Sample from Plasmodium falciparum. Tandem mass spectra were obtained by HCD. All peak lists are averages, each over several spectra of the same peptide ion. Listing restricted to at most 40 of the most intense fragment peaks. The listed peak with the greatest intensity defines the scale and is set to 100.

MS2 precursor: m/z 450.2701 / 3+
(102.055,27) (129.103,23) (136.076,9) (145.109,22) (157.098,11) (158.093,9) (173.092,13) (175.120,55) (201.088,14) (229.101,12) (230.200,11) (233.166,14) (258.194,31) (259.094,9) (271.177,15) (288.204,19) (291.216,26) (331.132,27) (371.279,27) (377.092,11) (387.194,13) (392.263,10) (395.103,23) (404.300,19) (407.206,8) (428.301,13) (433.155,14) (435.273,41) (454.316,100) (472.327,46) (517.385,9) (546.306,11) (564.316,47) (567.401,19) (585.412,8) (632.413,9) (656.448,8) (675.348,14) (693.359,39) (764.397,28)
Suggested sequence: [+144.1021]-IITIAEEFIR
Certainty: very strong, 99%
Modified residues: an iTRAQ 4-plex tag on the N-terminus
Molecular formula: C60[13C]3H105N14[15N]O17
Calculated monoisotopic mass: 1347.7884 Da
Cleavages seen: 9 of 9
What each peak is: 175.120 y1+; 288.204 y2+; 435.273 y3+; 564.316 y4+; 693.359 y5+; 764.397 y6+; 546.306 y9++; 258.194 b1+; 371.279 b2+; 472.327 b3+; 585.412 b4+; 656.448 b5+; 158.093 y1-NH3+; 271.177 y2-NH3+; 675.348 y5-H2O+; 454.316 b3-H2O+; 567.401 b4-H2O+; 230.200 a1+; 173.092 int. AE-CO; 201.088 int. AE; 259.094 int. EE; 102.055 immonium E; 145.109 intact tag